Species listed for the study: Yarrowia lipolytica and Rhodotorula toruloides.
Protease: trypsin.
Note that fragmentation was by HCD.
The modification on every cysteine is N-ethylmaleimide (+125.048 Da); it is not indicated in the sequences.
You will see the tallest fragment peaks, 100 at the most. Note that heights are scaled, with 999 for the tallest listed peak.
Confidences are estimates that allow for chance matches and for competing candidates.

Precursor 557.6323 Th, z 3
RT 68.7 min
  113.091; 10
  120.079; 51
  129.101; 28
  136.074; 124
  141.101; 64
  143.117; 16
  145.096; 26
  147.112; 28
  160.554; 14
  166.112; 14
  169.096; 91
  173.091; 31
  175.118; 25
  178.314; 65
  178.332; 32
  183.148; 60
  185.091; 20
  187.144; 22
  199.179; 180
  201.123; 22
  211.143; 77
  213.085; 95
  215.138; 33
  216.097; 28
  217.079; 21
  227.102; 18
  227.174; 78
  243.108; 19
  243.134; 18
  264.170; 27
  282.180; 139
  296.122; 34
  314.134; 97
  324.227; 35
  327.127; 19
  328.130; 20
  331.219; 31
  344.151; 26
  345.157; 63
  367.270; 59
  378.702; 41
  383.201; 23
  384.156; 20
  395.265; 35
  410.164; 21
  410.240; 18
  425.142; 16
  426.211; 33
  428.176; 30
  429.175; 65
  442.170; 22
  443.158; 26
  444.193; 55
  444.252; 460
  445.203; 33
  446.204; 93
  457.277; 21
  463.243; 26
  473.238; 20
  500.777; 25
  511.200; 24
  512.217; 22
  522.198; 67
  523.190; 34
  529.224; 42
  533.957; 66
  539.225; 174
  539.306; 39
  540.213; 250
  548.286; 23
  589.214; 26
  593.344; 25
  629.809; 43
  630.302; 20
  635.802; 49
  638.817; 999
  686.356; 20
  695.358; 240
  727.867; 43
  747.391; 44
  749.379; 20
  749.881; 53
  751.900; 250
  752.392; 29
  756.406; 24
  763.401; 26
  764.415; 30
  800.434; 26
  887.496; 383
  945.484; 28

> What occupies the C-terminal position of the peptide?
Arginine, symbol R.

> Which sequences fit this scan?
APLLPSFPSSLDDRR
Estimated probability: 99%

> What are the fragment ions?
- y1 +R, 175.118
- y2 +R, 331.219
- y2++, 166.112
- y8, 945.484
- y8++, 473.238
- y11++ +PSF, 638.817
- y12++ +L, 695.358
- y13++ +L, 751.900
- y14++ +P, 800.434
- y14+++, 533.957
- b2 +AP, 169.096
- b3 +L, 282.180
- b4 +L, 395.265
- y11-H2O++, 629.809
- y11-NH3++, 630.302
- y12-H2O++, 686.356
- b3-H2O, 264.170
- a2, 141.101
- a4, 367.270
- int. PLL, 324.227
- Imm-F, 120.079